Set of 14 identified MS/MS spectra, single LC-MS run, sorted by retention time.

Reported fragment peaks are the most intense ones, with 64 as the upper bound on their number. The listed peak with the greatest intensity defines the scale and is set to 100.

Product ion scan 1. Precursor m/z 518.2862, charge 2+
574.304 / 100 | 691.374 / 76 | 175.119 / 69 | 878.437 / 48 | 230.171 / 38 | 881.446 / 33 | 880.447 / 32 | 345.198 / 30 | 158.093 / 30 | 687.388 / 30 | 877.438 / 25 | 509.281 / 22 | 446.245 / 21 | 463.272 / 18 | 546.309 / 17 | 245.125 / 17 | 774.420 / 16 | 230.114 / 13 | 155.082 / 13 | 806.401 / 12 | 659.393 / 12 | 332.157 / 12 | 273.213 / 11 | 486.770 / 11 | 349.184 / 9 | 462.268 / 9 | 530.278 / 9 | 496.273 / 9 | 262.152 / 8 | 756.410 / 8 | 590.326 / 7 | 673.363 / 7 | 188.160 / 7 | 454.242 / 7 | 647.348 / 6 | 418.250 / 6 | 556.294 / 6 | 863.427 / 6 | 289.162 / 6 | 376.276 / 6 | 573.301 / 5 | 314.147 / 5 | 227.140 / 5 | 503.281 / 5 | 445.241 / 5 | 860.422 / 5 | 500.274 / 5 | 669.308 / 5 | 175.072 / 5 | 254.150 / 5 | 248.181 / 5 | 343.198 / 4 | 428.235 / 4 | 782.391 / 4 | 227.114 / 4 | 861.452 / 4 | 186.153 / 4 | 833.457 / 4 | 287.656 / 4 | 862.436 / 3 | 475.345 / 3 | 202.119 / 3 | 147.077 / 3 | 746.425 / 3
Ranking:
- (tmt)-DTQISSR: 0.99
Chemical formula: C39[13C]4H75N12[15N]O16 | Theoretical neutral mass: 1034.5559 Da | Cleavages seen: 6 of 6 | Taxon: Mus musculus
Ions assigned:
147.077  int SS-CO
158.093  y_1-NH3
175.072  int SS
175.119  y_1
202.119  int TQ-CO
230.114  int TQ
230.171  intact tag
245.125  y_2-NH3
262.152  y_2
332.157  y_3-NH3
343.198  int TQI
345.198  b_1
349.184  y_3
418.250  a_2
428.235  b_2-H2O
445.241  y_4-NH3
446.245  b_2
462.268  y_4
509.281  prec-H2O++
546.309  a_3
556.294  b_3-H2O
573.301  y_5-NH3
574.304  b_3
590.326  y_5
659.393  a_4
673.363  y_6-H2O
687.388  b_4
691.374  y_6
746.425  a_5
756.410  b_5-H2O
774.420  b_5
833.457  a_6
861.452  b_6

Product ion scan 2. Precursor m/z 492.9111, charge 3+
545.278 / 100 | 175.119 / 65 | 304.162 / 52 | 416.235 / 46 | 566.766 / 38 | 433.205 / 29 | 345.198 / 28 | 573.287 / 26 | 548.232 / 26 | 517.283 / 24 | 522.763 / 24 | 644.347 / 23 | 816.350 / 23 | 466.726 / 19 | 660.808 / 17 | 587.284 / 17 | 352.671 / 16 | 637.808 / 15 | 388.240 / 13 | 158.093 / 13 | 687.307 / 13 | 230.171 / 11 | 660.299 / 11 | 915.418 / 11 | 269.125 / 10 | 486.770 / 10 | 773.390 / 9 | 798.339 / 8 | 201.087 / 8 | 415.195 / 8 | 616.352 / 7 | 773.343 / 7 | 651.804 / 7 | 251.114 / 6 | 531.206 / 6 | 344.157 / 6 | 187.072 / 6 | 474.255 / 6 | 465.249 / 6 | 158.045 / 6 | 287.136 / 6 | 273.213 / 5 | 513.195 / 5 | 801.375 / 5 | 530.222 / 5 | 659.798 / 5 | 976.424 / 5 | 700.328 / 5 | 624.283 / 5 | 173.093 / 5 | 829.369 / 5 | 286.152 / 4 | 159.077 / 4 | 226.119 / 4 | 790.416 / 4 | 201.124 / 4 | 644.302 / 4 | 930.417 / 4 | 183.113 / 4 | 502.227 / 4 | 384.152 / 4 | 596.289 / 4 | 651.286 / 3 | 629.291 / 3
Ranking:
- (tmt)-DAEVERDEER: 0.99
Chemical formula: C56[13C]4H98N17[15N]O25 | Theoretical neutral mass: 1475.7055 Da | Cleavages seen: 9 of 9 | Taxon: Mus musculus
Ions assigned:
158.093  y_1-NH3
173.093  int AE-CO
175.119  y_1
201.087  int AE
230.171  intact tag
286.152  y_2-H2O
287.136  y_2-NH3
304.162  y_2
344.157  y_5-NH3++
345.198  b_1
352.671  y_5++
388.240  a_2
415.195  y_3-H2O
416.235  b_2
433.205  y_3
465.249  b_6++
466.726  y_7++
517.283  a_3
522.763  b_7++
530.222  y_4-H2O
531.206  y_4-NH3
545.278  b_3
548.232  y_4
566.766  y_9++
587.284  b_8++
616.352  a_4
644.347  b_4
651.804  b_9++
687.307  y_5-NH3
773.390  b_5
816.350  y_6-NH3
915.418  y_7-NH3

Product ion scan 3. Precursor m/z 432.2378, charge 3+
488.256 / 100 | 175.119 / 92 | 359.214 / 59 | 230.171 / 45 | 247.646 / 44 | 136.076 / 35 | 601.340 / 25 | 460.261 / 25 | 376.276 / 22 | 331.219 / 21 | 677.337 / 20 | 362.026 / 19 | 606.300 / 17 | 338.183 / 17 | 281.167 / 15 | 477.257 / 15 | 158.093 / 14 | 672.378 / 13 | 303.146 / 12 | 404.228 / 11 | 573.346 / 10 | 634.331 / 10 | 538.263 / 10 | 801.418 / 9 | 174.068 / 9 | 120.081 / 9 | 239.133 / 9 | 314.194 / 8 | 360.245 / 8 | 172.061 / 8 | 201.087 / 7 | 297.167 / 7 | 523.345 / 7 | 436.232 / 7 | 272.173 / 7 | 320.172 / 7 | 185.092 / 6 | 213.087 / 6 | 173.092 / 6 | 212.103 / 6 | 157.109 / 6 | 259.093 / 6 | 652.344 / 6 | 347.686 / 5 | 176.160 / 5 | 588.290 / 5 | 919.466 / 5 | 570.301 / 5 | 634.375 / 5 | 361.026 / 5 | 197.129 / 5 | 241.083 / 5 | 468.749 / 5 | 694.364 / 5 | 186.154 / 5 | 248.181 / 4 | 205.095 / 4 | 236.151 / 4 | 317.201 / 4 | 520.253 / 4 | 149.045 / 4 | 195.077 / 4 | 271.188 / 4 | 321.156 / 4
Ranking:
- (tmt)-EEIAEYRR: 0.99
Chemical formula: C53[13C]4H92N15[15N]O18 | Theoretical neutral mass: 1293.6880 Da | Cleavages seen: 7 of 7 | Taxon: Mus musculus
Ions assigned:
136.076  imm Y
157.109  y_1-H2O
158.093  y_1-NH3
173.092  int AE-CO
175.119  y_1
201.087  int AE
230.171  intact tag
239.133  y_3-NH3++
247.646  y_3++
314.194  y_2-NH3
320.172  int YR
331.219  y_2
347.686  y_5++
359.214  b_1
404.228  y_6++
460.261  a_2
468.749  y_7++
477.257  y_3-NH3
488.256  b_2
520.253  int AEYR
573.346  a_3
601.340  b_3
606.300  y_4-NH3
672.378  b_4
677.337  y_5-NH3
694.364  y_5
801.418  b_5
919.466  y_7-NH3

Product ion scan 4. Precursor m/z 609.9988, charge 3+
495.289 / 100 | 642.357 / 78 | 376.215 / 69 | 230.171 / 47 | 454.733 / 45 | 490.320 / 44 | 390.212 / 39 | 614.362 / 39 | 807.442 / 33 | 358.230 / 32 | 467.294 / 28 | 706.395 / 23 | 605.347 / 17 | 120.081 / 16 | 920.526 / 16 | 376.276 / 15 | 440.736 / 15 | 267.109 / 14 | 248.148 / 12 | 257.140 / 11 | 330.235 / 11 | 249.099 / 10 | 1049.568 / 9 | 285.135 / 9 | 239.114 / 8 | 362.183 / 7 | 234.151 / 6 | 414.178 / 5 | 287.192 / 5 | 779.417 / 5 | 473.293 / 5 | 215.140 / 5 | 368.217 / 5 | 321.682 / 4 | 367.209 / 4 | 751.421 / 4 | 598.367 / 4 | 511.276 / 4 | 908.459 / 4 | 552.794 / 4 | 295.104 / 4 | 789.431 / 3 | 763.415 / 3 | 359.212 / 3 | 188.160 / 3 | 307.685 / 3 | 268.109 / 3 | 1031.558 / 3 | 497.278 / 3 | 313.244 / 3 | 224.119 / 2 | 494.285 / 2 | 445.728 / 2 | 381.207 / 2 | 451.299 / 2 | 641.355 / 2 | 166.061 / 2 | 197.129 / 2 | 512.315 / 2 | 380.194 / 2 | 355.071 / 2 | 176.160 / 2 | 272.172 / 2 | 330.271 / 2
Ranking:
- (tmt)-GAHFHEITTDNK(tmt): 0.99
Chemical formula: C75[13C]8H128N20[15N]2O24 | Theoretical neutral mass: 1826.9681 Da | Cleavages seen: 11 of 11 | Taxon: Mus musculus
Ions assigned:
120.081  imm F
197.129  int IT-H2O
215.140  int IT
230.171  intact tag
239.114  int HE-CO
248.148  b_3++
249.099  int HE-H2O
257.140  int HF-CO
267.109  int HE
285.135  int HF
287.192  b_1
321.682  b_4++
330.235  a_2
358.230  b_2
362.183  int HEI-H2O
376.276  y_1
380.194  int HEI
381.207  b_5-H2O++
390.212  b_5++
414.178  int FHE
445.728  b_6-H2O++
454.733  b_6++
467.294  a_3
473.293  y_2-NH3
490.320  y_2
495.289  b_3
511.276  b_7++
552.794  b_8-H2O++
605.347  y_3
614.362  a_4
642.357  b_4
706.395  y_4
751.421  a_5
779.417  b_5
789.431  y_5-H2O
807.442  y_5
908.459  b_6
920.526  y_6
1031.558  y_7-H2O
1049.568  y_7

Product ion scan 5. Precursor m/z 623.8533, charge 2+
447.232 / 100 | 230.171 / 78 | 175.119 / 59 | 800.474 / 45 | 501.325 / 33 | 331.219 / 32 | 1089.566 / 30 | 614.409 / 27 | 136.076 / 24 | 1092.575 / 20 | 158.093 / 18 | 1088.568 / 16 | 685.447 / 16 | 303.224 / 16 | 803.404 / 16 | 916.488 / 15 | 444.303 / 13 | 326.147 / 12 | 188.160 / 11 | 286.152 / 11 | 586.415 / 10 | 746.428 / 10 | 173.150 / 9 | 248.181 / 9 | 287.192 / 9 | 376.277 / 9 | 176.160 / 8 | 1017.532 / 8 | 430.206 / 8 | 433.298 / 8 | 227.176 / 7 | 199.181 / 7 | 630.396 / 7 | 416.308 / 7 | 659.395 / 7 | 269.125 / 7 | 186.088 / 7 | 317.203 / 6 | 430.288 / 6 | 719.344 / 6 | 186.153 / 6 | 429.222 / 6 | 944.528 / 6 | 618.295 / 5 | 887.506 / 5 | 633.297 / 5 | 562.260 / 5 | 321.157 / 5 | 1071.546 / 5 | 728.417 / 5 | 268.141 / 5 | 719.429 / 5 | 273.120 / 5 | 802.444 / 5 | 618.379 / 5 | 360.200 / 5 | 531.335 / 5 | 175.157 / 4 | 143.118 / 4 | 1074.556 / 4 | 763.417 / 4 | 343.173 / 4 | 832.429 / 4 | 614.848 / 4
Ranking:
- (tmt)-TLGLADSGQR: 0.99
Chemical formula: C49[13C]4H92N15[15N]O18 | Theoretical neutral mass: 1245.6880 Da | Cleavages seen: 9 of 9 | Taxon: Mus musculus
Ions assigned:
158.093  y_1-NH3
175.119  y_1
186.088  int GQ
230.171  intact tag
273.120  y_5-NH3++
286.152  y_2-NH3
303.224  a_1
331.219  b_1
343.173  y_3-NH3
360.200  y_3
416.308  a_2
429.222  y_4-H2O
430.206  y_4-NH3
444.303  b_2
447.232  y_4
501.325  b_3
562.260  y_5
586.415  a_4
614.409  b_4
614.848  prec-H2O++
633.297  y_6
685.447  b_5
800.474  b_6
803.404  y_8
887.506  b_7
916.488  y_9
944.528  b_8

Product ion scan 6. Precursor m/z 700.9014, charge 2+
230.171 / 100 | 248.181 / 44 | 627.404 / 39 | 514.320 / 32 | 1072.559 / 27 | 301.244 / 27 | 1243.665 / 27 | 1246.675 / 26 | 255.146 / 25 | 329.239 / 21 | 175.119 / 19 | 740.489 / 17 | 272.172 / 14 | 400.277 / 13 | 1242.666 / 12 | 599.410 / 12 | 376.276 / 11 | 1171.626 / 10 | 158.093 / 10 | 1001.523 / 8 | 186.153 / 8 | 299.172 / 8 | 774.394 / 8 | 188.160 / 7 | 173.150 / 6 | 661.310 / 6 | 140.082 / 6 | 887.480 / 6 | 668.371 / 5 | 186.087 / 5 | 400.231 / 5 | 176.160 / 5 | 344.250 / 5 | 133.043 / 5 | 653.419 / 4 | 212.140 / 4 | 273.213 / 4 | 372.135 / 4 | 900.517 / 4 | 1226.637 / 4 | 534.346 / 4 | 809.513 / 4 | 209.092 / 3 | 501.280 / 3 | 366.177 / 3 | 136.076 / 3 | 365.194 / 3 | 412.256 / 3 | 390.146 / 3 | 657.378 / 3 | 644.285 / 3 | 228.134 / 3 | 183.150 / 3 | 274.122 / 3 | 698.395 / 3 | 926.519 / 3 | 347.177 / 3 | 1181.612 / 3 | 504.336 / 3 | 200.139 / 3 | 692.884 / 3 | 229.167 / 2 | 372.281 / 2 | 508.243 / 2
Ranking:
- (tmt)-VANIIC(cam)TQPR: 0.99
Chemical formula: C57[13C]4H106N17[15N]O17S | Theoretical neutral mass: 1399.7809 Da | Cleavages seen: 9 of 9 | Taxon: Mus musculus
Ions assigned:
133.043  imm C(cam)
158.093  y_1-NH3
175.119  y_1
186.087  int AN
200.139  int NI-CO
228.134  int NI
230.171  intact tag
255.146  y_2-NH3
272.172  y_2
274.122  int IC(cam)
299.172  int ANI
301.244  a_1
329.239  b_1
372.135  int C(cam)TQ-H2O
372.281  a_2
390.146  int C(cam)TQ
400.231  y_3
400.277  b_2
412.256  int ANII
501.280  y_4
514.320  b_3
599.410  a_4
627.404  b_4
644.285  y_5-NH3
661.310  y_5
740.489  b_5
774.394  y_6
887.480  y_7
900.517  b_6
1001.523  y_8
1072.559  y_9

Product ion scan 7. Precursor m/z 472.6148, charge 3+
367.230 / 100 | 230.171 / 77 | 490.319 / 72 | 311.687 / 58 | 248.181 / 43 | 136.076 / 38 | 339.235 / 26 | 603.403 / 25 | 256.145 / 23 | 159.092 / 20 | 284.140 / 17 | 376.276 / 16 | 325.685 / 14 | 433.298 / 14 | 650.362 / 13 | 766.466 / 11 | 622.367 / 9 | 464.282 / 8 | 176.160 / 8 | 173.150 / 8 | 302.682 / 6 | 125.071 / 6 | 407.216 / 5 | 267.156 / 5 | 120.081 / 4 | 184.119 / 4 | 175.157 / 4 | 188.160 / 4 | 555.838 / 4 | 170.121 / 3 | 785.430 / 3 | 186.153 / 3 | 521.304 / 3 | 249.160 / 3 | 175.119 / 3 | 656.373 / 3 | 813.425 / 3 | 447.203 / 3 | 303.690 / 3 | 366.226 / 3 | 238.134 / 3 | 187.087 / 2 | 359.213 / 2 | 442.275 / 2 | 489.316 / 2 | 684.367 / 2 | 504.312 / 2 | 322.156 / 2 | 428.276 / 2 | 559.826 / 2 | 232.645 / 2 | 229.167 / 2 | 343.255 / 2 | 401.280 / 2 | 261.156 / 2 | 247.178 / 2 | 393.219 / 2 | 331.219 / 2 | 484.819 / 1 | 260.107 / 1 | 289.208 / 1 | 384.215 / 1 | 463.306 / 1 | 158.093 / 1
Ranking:
- (tmt)-HPWYLGGK(tmt): 0.99
Chemical formula: C63[13C]8H104N14[15N]2O14 | Theoretical neutral mass: 1414.8127 Da | Cleavages seen: 7 of 7 | Taxon: Mus musculus
Ions assigned:
136.076  imm Y
159.092  imm W
184.119  b_1++
230.171  intact tag
232.645  b_2++
256.145  int PW-CO
284.140  int PW
325.685  b_3++
339.235  a_1
367.230  b_1
376.276  y_1
407.216  b_4++
433.298  y_2
447.203  int PWY
464.282  b_2
490.319  y_3
603.403  y_4
622.367  a_3
650.362  b_3
766.466  y_5
785.430  a_4
813.425  b_4

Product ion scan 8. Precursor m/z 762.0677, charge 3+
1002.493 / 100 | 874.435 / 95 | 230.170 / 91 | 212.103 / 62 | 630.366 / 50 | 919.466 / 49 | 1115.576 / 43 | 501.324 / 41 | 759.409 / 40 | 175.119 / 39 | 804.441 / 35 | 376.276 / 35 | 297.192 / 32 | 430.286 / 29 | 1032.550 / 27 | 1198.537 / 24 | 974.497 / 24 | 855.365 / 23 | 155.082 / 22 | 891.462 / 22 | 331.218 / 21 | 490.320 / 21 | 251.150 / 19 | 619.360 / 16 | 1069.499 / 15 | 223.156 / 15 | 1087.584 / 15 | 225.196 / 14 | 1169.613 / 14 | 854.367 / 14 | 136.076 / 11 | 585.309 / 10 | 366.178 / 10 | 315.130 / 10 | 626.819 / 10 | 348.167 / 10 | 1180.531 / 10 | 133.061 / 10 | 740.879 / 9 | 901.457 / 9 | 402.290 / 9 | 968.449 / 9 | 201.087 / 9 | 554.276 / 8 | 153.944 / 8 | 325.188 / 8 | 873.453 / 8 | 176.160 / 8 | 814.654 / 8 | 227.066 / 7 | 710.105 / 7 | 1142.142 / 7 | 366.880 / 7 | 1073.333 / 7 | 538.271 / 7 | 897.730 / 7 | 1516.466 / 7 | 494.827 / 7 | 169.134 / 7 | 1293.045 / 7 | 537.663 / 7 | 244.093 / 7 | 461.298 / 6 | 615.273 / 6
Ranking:
- (tmt)-TVAEEDQLHLDGQENK(tmt): 0.99
Chemical formula: C91[13C]8H160N24[15N]2O35 | Theoretical neutral mass: 2283.1748 Da | Cleavages seen: 14 of 15
Ions assigned:
201.087  int AE
223.156  int LH-CO
230.170  intact tag
244.093  int DQ
251.150  int LH
315.130  int GQE
331.218  b_1
366.178  int HLD
376.276  y_1
402.290  a_2
430.286  b_2
490.320  y_2
501.324  b_3
585.309  y_8++
619.360  y_3
626.819  b_9++
630.366  b_4
740.879  b_11++
759.409  b_5
804.441  y_5
874.435  b_6
901.457  y_6-H2O
919.466  y_6
974.497  a_7
1002.493  b_7
1032.550  y_7
1087.584  a_8
1115.576  b_8
1169.613  y_8

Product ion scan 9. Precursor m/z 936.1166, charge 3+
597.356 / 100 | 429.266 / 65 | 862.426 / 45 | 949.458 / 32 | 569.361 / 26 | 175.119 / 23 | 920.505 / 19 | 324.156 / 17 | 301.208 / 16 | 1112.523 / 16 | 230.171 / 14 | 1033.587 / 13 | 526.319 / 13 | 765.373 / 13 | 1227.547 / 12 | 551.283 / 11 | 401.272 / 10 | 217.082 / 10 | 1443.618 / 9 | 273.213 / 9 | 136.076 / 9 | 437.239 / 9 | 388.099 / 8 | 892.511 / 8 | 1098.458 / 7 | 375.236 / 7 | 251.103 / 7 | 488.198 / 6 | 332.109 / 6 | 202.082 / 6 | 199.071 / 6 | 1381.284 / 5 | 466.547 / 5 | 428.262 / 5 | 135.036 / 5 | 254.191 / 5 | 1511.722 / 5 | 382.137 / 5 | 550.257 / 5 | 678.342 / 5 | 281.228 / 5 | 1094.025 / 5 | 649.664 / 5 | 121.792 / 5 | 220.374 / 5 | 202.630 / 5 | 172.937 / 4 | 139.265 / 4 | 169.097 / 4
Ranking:
- (tmt)-AQPAPPELNSESEDYSPSSSETVR: 0.99
Chemical formula: C115[13C]4H185N30[15N]O47 | Theoretical neutral mass: 2805.3144 Da | Cleavages seen: 15 of 23 | Taxon: Mus musculus
Ions assigned:
136.076  imm Y
169.097  int PA
175.119  y_1
199.071  int SE-H2O
202.082  int NS
217.082  int SE
230.171  intact tag
251.103  int YS
273.213  a_1
301.208  b_1
324.156  int PPE
332.109  int SED
375.236  y_3
401.272  a_2
429.266  b_2
437.239  int PPEL
488.198  int PSSSE
526.319  b_3
551.283  int PPELN
569.361  a_4
597.356  b_4
678.342  y_6
765.373  y_7
862.426  y_8
892.511  a_7
920.505  b_7
949.458  y_9
1033.587  b_8
1112.523  y_10
1227.547  y_11
1443.618  y_13

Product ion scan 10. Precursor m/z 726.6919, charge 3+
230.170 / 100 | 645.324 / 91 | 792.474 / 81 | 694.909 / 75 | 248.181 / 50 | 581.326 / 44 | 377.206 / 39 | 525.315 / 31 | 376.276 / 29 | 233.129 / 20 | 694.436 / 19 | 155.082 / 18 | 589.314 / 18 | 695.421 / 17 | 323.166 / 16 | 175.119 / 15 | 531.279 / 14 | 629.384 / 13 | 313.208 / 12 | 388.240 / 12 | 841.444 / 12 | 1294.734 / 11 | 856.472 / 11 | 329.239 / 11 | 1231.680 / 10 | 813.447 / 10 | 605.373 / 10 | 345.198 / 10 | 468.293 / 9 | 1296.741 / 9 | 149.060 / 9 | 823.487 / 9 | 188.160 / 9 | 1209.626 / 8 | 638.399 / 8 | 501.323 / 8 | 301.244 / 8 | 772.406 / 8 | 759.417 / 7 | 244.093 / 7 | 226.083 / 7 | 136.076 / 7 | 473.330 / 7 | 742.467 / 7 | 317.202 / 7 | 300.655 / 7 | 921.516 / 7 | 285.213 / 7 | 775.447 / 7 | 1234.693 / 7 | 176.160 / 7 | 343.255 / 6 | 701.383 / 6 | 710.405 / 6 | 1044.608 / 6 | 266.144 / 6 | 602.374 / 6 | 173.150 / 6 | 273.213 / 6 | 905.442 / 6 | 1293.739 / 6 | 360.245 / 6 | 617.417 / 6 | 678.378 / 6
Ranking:
- (tmt)-M(ox)PGNPYSSNEPGIGPLM(ox)R: 0.90
Chemical formula: C90[13C]4H149N24[15N]O30S2 | Theoretical neutral mass: 2177.0448 Da | Cleavages seen: 8 of 17 | Taxon: Mus musculus
Ions assigned:
136.076  imm Y
175.119  y_1
230.170  intact tag
377.206  b_1
468.293  y_4-CH4SO
525.315  y_5-CH4SO
531.279  b_3
581.326  b_4-CH4SO
589.314  y_5
638.399  y_6-CH4SO
645.324  b_4
678.378  b_5-CH4SO
695.421  y_7-CH4SO
759.417  y_7
792.474  y_8-CH4SO
841.444  b_6-CH4SO
856.472  y_8
905.442  b_6
921.516  y_9-CH4SO
1209.626  y_12-CH4SO

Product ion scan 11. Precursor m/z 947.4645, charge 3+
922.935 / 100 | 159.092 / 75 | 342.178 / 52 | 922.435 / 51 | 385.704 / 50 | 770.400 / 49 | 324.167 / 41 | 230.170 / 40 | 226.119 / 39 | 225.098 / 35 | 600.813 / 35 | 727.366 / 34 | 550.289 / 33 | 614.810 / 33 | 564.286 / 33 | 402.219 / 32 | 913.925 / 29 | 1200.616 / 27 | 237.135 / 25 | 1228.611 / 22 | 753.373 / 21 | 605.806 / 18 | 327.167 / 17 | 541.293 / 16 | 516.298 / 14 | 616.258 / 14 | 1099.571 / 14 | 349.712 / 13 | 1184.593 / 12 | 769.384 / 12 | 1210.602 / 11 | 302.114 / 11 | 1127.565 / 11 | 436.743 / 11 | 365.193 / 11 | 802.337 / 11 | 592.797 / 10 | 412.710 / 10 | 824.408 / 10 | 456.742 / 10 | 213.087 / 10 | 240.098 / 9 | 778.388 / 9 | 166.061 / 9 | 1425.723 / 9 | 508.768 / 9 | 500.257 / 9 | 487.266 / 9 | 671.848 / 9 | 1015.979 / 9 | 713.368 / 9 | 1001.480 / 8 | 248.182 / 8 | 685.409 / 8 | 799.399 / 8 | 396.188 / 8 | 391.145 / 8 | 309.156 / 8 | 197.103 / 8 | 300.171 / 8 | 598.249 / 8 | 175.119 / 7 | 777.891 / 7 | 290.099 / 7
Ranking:
- (tmt)-GDRPDAASQTPQTSSDWLEQVHSV: 0.90
Chemical formula: C117[13C]4H187N34[15N]O44 | Theoretical neutral mass: 2839.3576 Da | Cleavages seen: 10 of 23 | Taxon: Mus musculus
Ions assigned:
159.092  imm W
197.103  int HS-CO
213.087  int PD
225.098  int HS
226.119  int PQ
230.170  intact tag
237.135  int VH
290.099  int SSD
300.171  int WL
302.114  int DW
309.156  int QTP-H2O
324.167  y_3-H2O
327.167  int QTP
342.178  y_3
365.193  int QVH
385.704  b_5++
391.145  int TSSD
402.219  b_2
412.710  b_6-NH3++
456.742  b_7++
500.257  b_8++
541.293  b_3-NH3
564.286  b_9++
605.806  b_10-H2O++
614.810  b_10++
616.258  int PQTSSD
727.366  b_12++
753.373  b_5-NH3
769.384  b_13-NH3++
770.400  b_5
777.891  b_13++
778.388  b_13++ 13C
824.408  b_6-NH3
913.925  b_16-NH3++
922.435  b_16++
922.935  b_16++ 13C
1099.571  a_9
1127.565  b_9
1200.616  a_10
1210.602  b_10-H2O
1228.611  b_10

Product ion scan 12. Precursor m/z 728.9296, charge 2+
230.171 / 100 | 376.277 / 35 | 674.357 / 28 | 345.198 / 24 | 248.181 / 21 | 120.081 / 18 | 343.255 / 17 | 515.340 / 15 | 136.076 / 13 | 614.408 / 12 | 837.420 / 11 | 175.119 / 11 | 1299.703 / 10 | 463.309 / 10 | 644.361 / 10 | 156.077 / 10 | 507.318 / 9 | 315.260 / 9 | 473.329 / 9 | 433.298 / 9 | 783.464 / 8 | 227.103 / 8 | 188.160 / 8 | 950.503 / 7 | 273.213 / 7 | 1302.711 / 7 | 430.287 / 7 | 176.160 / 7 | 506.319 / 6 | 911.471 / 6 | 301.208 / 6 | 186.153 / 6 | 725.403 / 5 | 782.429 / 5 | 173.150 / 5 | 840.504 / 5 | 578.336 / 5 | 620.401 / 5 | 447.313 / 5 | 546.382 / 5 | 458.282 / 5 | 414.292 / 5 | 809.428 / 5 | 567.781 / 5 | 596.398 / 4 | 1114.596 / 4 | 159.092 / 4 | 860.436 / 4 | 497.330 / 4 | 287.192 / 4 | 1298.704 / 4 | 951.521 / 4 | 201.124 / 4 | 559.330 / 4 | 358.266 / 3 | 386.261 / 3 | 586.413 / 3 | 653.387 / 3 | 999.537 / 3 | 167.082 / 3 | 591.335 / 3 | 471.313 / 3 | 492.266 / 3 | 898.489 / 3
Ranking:
- (tmt)-LYFEELGK(tmt): 0.99
Chemical formula: C64[13C]8H111N11[15N]2O18 | Theoretical neutral mass: 1455.8379 Da | Cleavages seen: 7 of 7 | Taxon: Mus musculus
Ions assigned:
120.081  imm F
136.076  imm Y
230.171  intact tag
315.260  a_1
343.255  b_1
358.266  y_1-H2O
376.277  y_1
433.298  y_2
506.319  b_2
546.382  y_3
653.387  b_3
782.429  b_4
911.471  b_5
1114.596  y_7
Probable co-eluting peptide: (tmt)-ALTVPELTQQM(ox)FDSK(tmt) [z=3] - b_2 414.292, y_2 463.309, b_3 515.340, y_3 578.336, b_4 614.408, y_4 725.403, b_6 840.504

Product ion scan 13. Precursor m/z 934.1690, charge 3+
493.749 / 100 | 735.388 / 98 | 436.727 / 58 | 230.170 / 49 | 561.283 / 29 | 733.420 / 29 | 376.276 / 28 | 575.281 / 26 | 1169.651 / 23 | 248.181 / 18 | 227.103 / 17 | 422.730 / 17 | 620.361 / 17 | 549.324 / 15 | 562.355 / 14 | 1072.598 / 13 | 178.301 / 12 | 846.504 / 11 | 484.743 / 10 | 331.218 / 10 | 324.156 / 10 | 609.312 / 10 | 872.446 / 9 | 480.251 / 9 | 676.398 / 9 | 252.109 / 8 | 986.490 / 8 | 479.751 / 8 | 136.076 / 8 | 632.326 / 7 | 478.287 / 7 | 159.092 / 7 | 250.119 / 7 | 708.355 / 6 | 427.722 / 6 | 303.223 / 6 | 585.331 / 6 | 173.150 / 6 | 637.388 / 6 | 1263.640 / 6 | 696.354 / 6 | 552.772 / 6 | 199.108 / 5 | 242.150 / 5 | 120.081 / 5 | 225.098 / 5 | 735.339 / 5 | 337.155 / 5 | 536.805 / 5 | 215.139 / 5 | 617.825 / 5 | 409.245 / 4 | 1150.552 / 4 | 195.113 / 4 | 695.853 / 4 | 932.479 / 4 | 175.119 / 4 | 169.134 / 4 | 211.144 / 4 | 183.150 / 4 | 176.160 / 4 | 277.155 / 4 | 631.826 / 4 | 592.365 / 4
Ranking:
- (tmt)-TFAADHNYLQQLPPEIGNWK(tmt): 0.99
Chemical formula: C124[13C]8H196N30[15N]2O35 | Theoretical neutral mass: 2799.4750 Da | Cleavages seen: 17 of 19 | Taxon: Mus musculus
Ions assigned:
120.081  imm F
136.076  imm Y
159.092  imm W
183.150  int LP-CO
195.113  int PP
199.108  int PE-CO
211.144  int LP
227.103  int PE
230.170  intact tag
242.150  int LQ
252.109  int HN
277.155  int YL
303.223  a_1
324.156  int PPE
331.218  b_1
376.276  y_1
427.722  b_6-H2O++
436.727  b_6++
478.287  b_2
484.743  b_7-H2O++
493.749  b_7++
536.805  y_7++
549.324  b_3
562.355  y_2
575.281  b_8++
585.331  y_8++
592.365  a_4
620.361  b_4
631.826  b_9++
676.398  y_3
695.853  b_10++
696.354  b_10++ 13C
733.420  y_4
735.388  b_5
846.504  y_5
872.446  b_6
986.490  b_7
1072.598  y_7
1169.651  y_8

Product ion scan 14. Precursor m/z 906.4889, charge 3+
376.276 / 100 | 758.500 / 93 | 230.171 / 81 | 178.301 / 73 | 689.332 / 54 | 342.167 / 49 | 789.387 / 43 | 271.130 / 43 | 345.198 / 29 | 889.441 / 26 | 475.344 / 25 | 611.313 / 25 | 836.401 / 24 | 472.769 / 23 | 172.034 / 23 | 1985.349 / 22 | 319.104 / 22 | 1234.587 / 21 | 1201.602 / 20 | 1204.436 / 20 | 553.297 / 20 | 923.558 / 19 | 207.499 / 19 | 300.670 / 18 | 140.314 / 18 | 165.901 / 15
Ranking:
- (tmt)-DTQDFIRDLEDPGIDPSVVK(tmt): 0.90
Chemical formula: C114[13C]8H195N27[15N]2O40 | Theoretical neutral mass: 2716.4325 Da | Cleavages seen: 8 of 19 | Taxon: Mus musculus
Ions assigned:
230.171  intact tag
345.198  b_1
376.276  y_1
475.344  y_2
553.297  b_7++
689.332  b_4
758.500  y_5
789.387  b_11++
836.401  b_5

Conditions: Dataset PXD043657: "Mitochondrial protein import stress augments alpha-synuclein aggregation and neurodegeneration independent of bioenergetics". Species of origin: Mus musculus. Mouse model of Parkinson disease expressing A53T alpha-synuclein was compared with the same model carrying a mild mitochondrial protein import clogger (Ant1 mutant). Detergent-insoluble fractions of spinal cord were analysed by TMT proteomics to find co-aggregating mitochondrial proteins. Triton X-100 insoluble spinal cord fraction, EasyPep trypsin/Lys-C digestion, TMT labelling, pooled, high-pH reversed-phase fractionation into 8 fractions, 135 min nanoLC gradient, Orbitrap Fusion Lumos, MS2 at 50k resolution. Conditions of this sample: material: spinal cord, Triton X-100 insoluble fraction; extract: 0.5% Triton X-100 insoluble fraction. Proteins were cut into peptides with trypsin. Spectrometer: Orbitrap Fusion Lumos.